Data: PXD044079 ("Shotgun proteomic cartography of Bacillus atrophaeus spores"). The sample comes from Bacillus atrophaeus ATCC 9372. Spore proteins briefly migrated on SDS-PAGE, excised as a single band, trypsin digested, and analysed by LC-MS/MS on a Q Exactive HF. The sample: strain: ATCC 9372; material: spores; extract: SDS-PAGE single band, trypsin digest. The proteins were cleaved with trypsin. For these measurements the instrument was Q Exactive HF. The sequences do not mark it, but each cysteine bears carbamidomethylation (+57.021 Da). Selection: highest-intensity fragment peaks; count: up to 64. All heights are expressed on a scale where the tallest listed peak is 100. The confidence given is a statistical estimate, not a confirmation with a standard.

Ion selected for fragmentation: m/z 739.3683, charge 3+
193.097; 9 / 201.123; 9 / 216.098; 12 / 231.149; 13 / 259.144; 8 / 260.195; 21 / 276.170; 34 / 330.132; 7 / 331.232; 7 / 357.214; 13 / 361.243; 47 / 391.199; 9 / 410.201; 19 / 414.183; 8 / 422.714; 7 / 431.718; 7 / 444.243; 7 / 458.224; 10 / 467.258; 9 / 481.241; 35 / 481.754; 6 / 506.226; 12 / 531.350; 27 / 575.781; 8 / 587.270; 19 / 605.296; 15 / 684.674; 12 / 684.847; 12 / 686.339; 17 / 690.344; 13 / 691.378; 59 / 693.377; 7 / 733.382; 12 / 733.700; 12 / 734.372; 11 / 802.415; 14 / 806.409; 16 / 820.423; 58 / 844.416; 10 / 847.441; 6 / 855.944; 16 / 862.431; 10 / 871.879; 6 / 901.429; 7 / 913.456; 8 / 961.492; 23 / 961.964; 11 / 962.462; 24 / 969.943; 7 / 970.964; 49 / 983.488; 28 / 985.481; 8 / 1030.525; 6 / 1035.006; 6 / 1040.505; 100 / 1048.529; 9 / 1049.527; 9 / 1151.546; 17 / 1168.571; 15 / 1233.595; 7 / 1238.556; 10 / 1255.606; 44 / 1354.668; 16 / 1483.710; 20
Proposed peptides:
1) FKDDVKEVSQGYECGITIK | 0.99
Modifications: only the fixed ones; Formula: C97H154N24O33S; Theoretical neutral mass: 2215.0831 Da; Explained intensity: 81%; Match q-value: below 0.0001; Neutral mass: 2215.083 Da; Order not fixed by the main ion series: I18-K19
Fragment matches: 1040.505 y9 | 691.378 y6 | 820.423 y7 | 970.964 y17²⁺ | 361.243 y3 | 1255.606 y11 | 276.170 b2 | 983.488 y8 | 531.350 y5 | 962.462 y17-NH3²⁺ | 961.492 b8 | 260.195 y2 | 1483.710 y13 | 1151.546 y10-NH3 | 1354.668 y12 | 855.944 y15²⁺ | 806.409 y14²⁺ | 1168.571 y10 | 605.296 b5 | 802.415 y7-H2O | 690.344 y18³⁺ | 357.214 int VKE | 733.700 parent-NH3³⁺ | 216.098 int SQ | 506.226 b4 | 733.382 b6 | 961.964 y17-H2O²⁺ | 844.416 b7-H2O | 458.224 int KDDV | 862.431 b7 | 1238.556 y11-NH3 | 1049.527 b9 isotope | 1048.529 b9 | 391.199 b3 | 913.456 y16²⁺ | 575.781 y10-H2O²⁺ | 259.144 b2-NH3 | 431.718 b7²⁺ | 969.943 b17-H2O²⁺ | 422.714 b7-H2O²⁺ | 1233.595 b11 | 444.243 int KEVS | 330.132 int DDV | 871.879 b15²⁺ | 847.441 y15-NH3²⁺ | 1030.525 b9-H2O | 1035.006 y18²⁺